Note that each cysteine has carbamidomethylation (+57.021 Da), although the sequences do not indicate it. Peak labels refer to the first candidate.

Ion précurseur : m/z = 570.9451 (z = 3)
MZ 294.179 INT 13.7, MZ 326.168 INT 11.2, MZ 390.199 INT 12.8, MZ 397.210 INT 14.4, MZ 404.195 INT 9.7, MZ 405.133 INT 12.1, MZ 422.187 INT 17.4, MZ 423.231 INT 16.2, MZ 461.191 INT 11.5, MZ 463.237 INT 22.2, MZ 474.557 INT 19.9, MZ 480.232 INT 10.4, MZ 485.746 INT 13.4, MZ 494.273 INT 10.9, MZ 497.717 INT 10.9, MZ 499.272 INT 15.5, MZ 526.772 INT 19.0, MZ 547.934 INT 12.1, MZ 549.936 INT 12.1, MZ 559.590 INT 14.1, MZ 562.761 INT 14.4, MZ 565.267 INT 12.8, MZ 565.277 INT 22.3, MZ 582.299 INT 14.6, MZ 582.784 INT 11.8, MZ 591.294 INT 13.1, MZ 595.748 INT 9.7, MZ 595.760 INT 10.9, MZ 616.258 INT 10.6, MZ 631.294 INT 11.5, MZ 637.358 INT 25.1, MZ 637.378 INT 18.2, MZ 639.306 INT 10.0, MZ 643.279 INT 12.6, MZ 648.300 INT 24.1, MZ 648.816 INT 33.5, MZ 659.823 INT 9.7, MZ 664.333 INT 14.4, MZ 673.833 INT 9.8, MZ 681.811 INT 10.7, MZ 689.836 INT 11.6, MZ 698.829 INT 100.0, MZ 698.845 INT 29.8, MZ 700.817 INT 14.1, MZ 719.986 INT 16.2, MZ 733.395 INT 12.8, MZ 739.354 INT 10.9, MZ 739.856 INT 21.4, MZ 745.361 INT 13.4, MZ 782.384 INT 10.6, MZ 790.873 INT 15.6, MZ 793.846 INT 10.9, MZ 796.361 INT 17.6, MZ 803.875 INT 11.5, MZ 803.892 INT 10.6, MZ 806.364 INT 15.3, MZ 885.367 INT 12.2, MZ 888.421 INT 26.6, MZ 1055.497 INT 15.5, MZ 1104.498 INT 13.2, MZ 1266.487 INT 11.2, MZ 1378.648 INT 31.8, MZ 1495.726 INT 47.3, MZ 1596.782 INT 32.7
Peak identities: y2 +FK 294.179, y3 +E 423.231, y5 +TI 637.358, y11^2 648.300, y12^2 +T 698.829, y13 +V 1495.726, y14 +T 1596.782, y11-H2O^2 639.306, y12-H2O 1378.648, y12-H2O^2 689.836, y13-H2O^2 739.354, y13-NH3^2 739.856, b13-NH3^2 700.817, precursor-NH3^3 565.267, int IEF 390.199
First choice: NTVTDEDGNKTIEFK
Confidence in the match: very strong
Formula: C72H115N19O29
Calculated monoisotopic mass: 1709.8108 Da
Intensity explained: 35%
Bonds covered: 7 of 14
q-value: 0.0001
Measured neutral mass: 1709.813 Da
Order not fixed by the main ion series: D5-K10, T11-I12, F14-K15

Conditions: The specimen is from Chryseobacterium nematophagum. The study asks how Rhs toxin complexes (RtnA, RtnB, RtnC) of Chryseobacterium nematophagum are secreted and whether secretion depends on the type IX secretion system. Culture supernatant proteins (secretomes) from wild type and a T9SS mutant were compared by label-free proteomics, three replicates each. Sample details: material: culture supernatant (secreted proteins); genotype: wild type; time: overnight culture; extract: TCA precipitation. Enzymatic digestion was performed using trypsin. Source instrument: timsTOF HT.